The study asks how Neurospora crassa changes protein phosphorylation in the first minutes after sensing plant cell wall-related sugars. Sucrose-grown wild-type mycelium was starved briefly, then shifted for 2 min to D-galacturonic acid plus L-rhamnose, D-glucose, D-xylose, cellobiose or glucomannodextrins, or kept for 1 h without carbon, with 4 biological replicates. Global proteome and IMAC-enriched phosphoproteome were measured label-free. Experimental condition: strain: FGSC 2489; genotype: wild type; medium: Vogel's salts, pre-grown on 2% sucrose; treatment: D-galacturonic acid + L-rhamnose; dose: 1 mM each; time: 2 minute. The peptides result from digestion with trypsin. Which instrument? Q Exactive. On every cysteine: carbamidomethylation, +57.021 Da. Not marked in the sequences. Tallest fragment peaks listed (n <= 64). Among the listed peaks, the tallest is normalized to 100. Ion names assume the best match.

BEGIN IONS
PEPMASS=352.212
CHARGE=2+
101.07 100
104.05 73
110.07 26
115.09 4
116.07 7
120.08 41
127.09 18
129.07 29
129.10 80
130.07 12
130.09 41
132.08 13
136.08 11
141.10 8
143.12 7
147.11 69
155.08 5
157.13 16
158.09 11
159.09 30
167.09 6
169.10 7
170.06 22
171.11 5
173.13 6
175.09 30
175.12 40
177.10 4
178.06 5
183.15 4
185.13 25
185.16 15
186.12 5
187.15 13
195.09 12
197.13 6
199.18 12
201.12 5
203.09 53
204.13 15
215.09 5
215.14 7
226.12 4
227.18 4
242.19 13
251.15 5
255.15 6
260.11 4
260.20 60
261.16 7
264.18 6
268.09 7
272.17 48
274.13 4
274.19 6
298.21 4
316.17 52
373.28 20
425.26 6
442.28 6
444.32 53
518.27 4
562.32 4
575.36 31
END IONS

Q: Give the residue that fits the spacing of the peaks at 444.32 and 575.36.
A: Between the peaks lies a gap of 131.04, matching methionine (M), for which the residue mass is 131.04.

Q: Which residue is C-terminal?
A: That is lysine (K).

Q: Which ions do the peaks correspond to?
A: y1 +K at 147.11, y2 +L at 260.20, y3 +L at 373.28, y4 +A at 444.32, y5 +M at 575.36, b2 +GA at 129.07, b3 +M at 260.11, y1-H2O at 129.10, y1-NH3 at 130.09, y2-H2O at 242.19, a2 at 101.07, int(ALL) at 298.21, int(MAL) at 316.17, immonium M at 104.05

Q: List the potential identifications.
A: {"GAMALLK": "99%"}